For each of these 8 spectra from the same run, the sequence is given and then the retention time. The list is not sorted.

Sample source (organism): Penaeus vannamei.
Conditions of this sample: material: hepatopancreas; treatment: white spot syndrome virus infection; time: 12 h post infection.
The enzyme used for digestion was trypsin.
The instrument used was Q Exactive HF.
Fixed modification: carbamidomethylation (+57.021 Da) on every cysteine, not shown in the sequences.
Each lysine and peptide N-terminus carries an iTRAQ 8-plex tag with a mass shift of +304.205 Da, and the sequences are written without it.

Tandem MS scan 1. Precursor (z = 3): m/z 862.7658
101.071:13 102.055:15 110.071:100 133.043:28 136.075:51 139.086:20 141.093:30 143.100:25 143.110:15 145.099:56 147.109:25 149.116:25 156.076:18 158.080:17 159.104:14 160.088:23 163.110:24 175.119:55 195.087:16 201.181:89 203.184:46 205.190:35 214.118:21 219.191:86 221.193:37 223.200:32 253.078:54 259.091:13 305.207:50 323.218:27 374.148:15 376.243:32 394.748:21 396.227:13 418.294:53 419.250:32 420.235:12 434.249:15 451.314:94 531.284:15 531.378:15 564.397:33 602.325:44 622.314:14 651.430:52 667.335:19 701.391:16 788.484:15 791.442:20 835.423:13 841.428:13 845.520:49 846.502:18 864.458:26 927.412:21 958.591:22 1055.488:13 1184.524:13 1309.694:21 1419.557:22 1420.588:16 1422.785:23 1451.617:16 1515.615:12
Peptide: NTM[Oxidation]MEQEESDILGHSLK
Reliability: high
Assignments: 101.071 [Q immonium]; 102.055 [E immonium]; 110.071 [H immonium]; 394.748 [y4++]; 419.250 [b1]; 451.314 [y1]; 564.397 [y2]; 651.430 [y3]; 667.335 [b3]; 788.484 [y4]; 841.428 [precursor-CH4SO+++]; 845.520 [y5]; 927.412 [b5]; 958.591 [y6]; 1055.488 [b6]; 1184.524 [b7]; 1451.617 [b10-CH4SO]; 1515.615 [b10]
Eluted at 42.2 min

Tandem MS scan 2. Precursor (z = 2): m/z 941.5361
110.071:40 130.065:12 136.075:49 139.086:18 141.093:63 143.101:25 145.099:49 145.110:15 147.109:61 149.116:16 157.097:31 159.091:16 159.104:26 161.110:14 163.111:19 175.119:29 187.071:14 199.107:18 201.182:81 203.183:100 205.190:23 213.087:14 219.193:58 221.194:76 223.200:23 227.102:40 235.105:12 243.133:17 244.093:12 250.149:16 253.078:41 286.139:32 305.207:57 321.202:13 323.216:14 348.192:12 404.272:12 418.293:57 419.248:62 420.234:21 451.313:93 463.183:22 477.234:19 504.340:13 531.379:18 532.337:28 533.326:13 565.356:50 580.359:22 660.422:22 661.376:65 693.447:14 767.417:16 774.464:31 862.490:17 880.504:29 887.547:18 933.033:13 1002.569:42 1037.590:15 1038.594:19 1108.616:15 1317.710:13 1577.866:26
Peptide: NLEILDLSDNK
Reliability: very high
Assignments: 419.248 [b1]; 451.313 [y1]; 504.340 [a2]; 532.337 [b2]; 565.356 [y2]; 661.376 [b3]; 767.417 [y4]; 774.464 [b4]; 862.490 [y5-H2O]; 880.504 [y5]; 887.547 [b5]; 933.033 [precursor-NH3++]; 1002.569 [b6]; 1108.616 [y7]; 1317.710 [b9]
Eluted at 46.1 min

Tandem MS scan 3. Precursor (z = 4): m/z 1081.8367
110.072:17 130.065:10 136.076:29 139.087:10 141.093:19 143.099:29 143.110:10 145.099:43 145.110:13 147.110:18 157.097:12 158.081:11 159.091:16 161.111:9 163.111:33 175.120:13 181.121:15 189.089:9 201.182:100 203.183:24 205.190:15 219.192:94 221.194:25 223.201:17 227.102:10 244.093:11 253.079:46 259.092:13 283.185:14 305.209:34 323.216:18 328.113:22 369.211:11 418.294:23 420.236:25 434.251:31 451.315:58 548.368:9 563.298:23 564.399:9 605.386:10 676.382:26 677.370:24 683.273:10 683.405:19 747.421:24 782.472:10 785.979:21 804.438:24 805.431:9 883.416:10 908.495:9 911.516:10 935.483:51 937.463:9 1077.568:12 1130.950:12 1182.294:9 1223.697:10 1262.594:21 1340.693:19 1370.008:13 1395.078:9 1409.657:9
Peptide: EELAGMPDDFINELAQKEDNKLEVTMK
Reliability: very high
Assignments: 328.113 [int. PDD]; 434.251 [b1]; 451.315 [y1]; 563.298 [b2]; 676.382 [b3]; 683.405 [y3]; 747.421 [b4]; 782.472 [y4]; 785.979 [y8++]; 804.438 [b5]; 805.431 [int. QKED]; 911.516 [y5]; 935.483 [b6]; 1077.568 [precursor-NH3++++]; 1223.697 [y13++]; 1262.594 [b9]; 1409.657 [b10]
Eluted at 54.1 min

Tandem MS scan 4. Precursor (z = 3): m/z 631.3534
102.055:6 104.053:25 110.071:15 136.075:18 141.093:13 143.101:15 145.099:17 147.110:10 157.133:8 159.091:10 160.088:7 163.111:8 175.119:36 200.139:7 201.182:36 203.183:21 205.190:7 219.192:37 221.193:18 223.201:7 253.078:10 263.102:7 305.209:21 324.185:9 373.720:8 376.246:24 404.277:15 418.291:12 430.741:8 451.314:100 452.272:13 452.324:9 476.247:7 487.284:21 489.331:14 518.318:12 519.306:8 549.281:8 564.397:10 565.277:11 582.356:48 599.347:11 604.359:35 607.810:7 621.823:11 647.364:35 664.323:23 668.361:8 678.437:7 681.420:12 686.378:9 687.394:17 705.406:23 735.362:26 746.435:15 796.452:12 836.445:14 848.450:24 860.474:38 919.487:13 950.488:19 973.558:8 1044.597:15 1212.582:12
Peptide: VNEVNLAIASTVSDR
Reliability: very high
Assignments: 102.055 [E immonium]; 175.119 [y1]; 404.277 [b1]; 476.247 [y4]; 518.318 [b2]; 647.364 [b3]; 664.323 [y6]; 735.362 [y7]; 746.435 [b4]; 848.450 [y8]; 860.474 [b5]; 919.487 [y9]; 973.558 [b6]; 1044.597 [b7]
Eluted at 48.3 min

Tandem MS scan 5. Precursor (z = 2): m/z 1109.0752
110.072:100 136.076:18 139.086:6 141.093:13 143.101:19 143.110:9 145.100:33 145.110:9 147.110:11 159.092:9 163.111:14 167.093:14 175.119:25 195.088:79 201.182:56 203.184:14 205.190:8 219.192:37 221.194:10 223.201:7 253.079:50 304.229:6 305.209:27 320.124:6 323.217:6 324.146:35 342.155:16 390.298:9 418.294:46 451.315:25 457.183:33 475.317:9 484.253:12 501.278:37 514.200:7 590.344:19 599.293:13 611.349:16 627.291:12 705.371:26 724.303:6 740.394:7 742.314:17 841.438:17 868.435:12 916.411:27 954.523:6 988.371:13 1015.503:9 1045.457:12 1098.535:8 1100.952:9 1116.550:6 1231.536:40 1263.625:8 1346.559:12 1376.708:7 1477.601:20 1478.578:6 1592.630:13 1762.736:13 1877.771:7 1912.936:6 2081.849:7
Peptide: IGDDYFTFITECK
Reliability: very high
Assignments: 136.076 [Y immonium]; 390.298 [a1]; 418.294 [b1]; 451.315 [y1]; 475.317 [b2]; 590.344 [b3]; 611.349 [y2]; 705.371 [b4]; 740.394 [y3]; 841.438 [y4]; 868.435 [b5]; 954.523 [y5]; 1015.503 [b6]; 1098.535 [b7-H2O]; 1116.550 [b7]; 1263.625 [b8]; 1376.708 [b9]
Eluted at 53.7 min

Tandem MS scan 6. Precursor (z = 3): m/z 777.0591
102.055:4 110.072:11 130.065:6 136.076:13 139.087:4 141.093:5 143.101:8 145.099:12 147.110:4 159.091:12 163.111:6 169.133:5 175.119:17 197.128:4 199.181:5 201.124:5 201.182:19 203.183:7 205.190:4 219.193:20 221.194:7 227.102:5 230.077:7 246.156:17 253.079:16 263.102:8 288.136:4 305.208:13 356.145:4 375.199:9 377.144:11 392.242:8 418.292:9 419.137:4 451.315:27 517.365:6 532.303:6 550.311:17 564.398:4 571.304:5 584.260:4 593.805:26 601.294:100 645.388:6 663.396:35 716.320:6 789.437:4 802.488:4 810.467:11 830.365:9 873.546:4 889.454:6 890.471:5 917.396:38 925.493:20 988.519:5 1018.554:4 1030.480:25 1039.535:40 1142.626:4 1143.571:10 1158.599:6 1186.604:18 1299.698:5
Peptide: SGTIFDNFLISNDPEEAR
Reliability: very high
Assignments: 102.055 [E immonium]; 175.119 [y1]; 201.124 [int. IS]; 227.102 [int. PE]; 230.077 [int. DN]; 246.156 [y2]; 263.102 [int. FD]; 356.145 [int. PEE]; 375.199 [y3]; 377.144 [int. FDN]; 392.242 [b1]; 532.303 [b3-H2O]; 550.311 [b3]; 601.294 [y5]; 645.388 [b4-H2O]; 663.396 [b4]; 716.320 [y6]; 810.467 [b5]; 830.365 [y7]; 917.396 [y8]; 925.493 [b6]; 1030.480 [y9]; 1039.535 [b7]; 1143.571 [y10]; 1186.604 [b8]; 1299.698 [b9]
Eluted at 54.0 min

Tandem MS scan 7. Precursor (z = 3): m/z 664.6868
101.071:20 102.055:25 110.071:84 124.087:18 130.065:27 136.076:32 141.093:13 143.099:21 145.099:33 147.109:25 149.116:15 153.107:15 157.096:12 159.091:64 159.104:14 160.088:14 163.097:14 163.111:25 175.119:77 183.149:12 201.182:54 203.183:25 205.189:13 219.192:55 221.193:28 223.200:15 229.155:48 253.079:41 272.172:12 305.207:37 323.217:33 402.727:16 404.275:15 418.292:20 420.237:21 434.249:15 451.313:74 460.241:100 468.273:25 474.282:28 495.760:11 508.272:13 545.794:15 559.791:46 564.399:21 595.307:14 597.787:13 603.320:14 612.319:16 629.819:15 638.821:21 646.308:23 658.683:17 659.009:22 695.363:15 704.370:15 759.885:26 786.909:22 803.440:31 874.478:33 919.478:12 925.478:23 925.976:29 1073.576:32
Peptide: DRVEDAQASLEWLR
Reliability: very high
Assignments: 101.071 [Q immonium]; 102.055 [E immonium]; 159.091 [W immonium]; 175.119 [y1]; 402.727 [b4++]; 420.237 [b1]; 460.241 [b5++]; 474.282 [y3]; 495.760 [b6++]; 559.791 [b7++]; 595.307 [b8++]; 603.320 [y4]; 629.819 [b9-H2O++]; 638.821 [b9++]; 658.683 [precursor-H2O+++]; 659.009 [precursor-NH3+++]; 695.363 [b10++]; 759.885 [b11++]; 786.909 [y13++]; 803.440 [y6]; 874.478 [y7]; 919.478 [b5]; 1073.576 [y9]
Eluted at 43.4 min

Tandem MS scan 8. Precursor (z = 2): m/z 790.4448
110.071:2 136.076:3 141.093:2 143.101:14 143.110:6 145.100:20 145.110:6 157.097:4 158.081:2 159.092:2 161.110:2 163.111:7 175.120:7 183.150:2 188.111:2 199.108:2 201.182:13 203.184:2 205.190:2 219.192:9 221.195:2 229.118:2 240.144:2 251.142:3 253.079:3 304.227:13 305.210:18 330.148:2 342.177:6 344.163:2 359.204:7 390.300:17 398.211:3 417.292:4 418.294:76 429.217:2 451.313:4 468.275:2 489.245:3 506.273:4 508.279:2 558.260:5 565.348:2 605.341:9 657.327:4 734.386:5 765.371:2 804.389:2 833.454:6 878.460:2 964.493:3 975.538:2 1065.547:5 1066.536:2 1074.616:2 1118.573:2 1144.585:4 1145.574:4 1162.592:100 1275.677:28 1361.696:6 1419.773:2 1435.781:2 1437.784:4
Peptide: LPTMVEVFPSR
Reliability: very high
Assignments: 175.120 [y1]; 199.108 [int. PT]; 229.118 [int. VE]; 330.148 [int. PTM]; 342.177 [y3-NH3]; 359.204 [y3]; 390.300 [a1]; 418.294 [b1]; 429.217 [int. PTMV]; 489.245 [y4-NH3]; 506.273 [y4]; 558.260 [int. PTMVE]; 605.341 [y5]; 657.327 [int. PTMVEV]; 734.386 [y6]; 833.454 [y7]; 964.493 [y8]; 975.538 [b6]; 1065.547 [y9]; 1074.616 [b7]; 1144.585 [y10-H2O]; 1145.574 [y10-NH3]; 1162.592 [y10]
Eluted at 50.2 min